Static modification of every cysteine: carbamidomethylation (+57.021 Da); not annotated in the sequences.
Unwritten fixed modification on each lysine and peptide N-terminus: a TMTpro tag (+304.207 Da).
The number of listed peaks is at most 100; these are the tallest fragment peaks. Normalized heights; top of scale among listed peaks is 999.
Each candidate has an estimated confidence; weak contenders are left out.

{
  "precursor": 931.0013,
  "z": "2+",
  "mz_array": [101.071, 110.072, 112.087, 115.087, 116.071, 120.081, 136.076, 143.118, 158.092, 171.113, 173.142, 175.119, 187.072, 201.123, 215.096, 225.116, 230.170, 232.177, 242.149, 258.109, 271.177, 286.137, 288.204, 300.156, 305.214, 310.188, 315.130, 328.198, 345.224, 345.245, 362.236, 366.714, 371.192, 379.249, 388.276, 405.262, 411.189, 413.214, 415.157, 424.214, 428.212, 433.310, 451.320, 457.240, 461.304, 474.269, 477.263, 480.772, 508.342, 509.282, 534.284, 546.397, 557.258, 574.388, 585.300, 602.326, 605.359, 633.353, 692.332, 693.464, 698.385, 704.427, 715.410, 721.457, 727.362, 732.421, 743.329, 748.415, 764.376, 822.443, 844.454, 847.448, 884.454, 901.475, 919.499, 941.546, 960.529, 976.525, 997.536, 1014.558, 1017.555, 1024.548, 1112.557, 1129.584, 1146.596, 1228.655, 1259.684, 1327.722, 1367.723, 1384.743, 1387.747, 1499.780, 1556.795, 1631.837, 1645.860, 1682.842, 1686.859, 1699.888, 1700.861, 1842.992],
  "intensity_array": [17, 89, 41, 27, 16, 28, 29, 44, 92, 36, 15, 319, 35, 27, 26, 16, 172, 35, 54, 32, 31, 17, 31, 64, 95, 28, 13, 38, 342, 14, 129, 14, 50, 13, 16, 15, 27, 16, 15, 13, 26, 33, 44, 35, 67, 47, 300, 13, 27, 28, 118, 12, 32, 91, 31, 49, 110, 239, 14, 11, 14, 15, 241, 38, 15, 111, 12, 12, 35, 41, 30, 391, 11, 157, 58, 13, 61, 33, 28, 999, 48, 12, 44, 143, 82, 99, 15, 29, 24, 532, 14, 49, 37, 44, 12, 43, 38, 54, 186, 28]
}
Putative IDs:
* GDGVVDIGELQEGLR 0.99
Formula: C73[13C]7H134N20[15N]2O28; Share of listed intensity explained: 76%; Bonds covered: 14 of 14; Source protein: Mitochondrial adenyl nucleotide antiporter SLC25A24 (SLC25A24, Q6NUK1); Species: Homo sapiens; Neutral mass: 1859.988 Da; Peptide ends: one end was not made by the enzyme; Residues the ladder does not order: none
Peak annotations:
- 101.071: Imm-Q
- 112.087: Imm-R-NH3
- 143.118: internal IG-CO
- 158.092: y1-NH3
- 171.113: internal IG
- 175.119: y1
- 187.072: internal GE
- 242.149: internal LQ
- 258.109: internal QE
- 271.177: y2-NH3
- 286.137: internal DIG
- 288.204: y2
- 300.156: internal IGE
- 305.214: whole tag
- 315.130: internal QEG
- 328.198: y3-NH3
- 345.224: y3
- 362.236: b1
- 371.192: internal ELQ
- 428.212: internal GELQ
- 457.240: y4-NH3
- 474.269: y4
- 477.263: b2
- 534.284: b3
- 585.300: y5-NH3
- 602.326: y5
- 605.359: a4
- 633.353: b4
- 698.385: y6-NH3
- 704.427: a5
- 715.410: y6
- 732.421: b5
- 844.454: y7
- 847.448: b6
- 884.454: y8-NH3
- 901.475: y8
- 960.529: b7
- 997.536: y9-NH3
- 1014.558: y9
- 1017.555: b8
- 1112.557: y10-NH3
- 1129.584: y10
- 1146.596: b9
- 1228.655: y11
- 1259.684: b10
- 1327.722: y12
- 1367.723: y13-NH3
- 1384.743: y13
- 1387.747: b11
- 1499.780: y14

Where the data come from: organism=Homo sapiens. The study profiled the effects of 46 drugs and 8 tool compounds with different levels of liver-injury concern on the secretome of HepaRG hepatocyte-like cells, using TMT-based proteomics. Intracellular thermal proteome profiling was used to link dysregulated mechanisms to extracellular markers. Experimental condition: strain: HepaRG. Digestion enzyme: trypsin.